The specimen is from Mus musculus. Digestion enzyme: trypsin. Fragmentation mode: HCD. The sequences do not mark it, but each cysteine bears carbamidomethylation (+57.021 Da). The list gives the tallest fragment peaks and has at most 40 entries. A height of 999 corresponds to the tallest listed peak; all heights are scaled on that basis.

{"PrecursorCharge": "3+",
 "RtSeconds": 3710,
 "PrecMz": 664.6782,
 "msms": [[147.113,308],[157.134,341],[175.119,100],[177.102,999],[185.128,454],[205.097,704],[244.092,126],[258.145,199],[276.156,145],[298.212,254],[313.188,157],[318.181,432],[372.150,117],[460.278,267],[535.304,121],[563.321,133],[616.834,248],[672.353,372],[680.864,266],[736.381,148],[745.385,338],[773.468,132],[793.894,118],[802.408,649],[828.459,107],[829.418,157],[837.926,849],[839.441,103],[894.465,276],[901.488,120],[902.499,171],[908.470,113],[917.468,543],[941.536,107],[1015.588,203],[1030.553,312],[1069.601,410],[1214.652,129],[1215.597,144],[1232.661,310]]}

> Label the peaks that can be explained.
y1 +K	147.113
y2 +E	276.156
y4 +LA	460.278
y6 +PD	672.353
y7 +R	828.459
y8 +L	941.536
y10 +GA	1069.601
y10++	535.304
y11 +Y	1232.661
y11++	616.834
y12++ +Q	680.864
y13++ +E	745.385
y14++ +N	802.408
y15++ +A	837.926
y16++ +L	894.465
b2 +GF	205.097
b3 +L	318.181
y2-H2O	258.145
y11-H2O	1214.652
y13-H2O++	736.381
y14-NH3++	793.894
y15-NH3++	829.418
a2	177.102
int. LA-CO	157.134
int. LA	185.128
int. NE	244.092
int. NEQ	372.150

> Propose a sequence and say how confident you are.
#1 GFLANEQYGALRPDLAEK (very high)

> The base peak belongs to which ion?
The annotation at m/z 177.102 is a2, which stands for the first 2 residues (GF), charge 1+, minus CO.

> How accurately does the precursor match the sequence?
Theoretical m/z = 664.6777, thus error = +0.8 ppm.

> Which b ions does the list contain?
b2 and b3.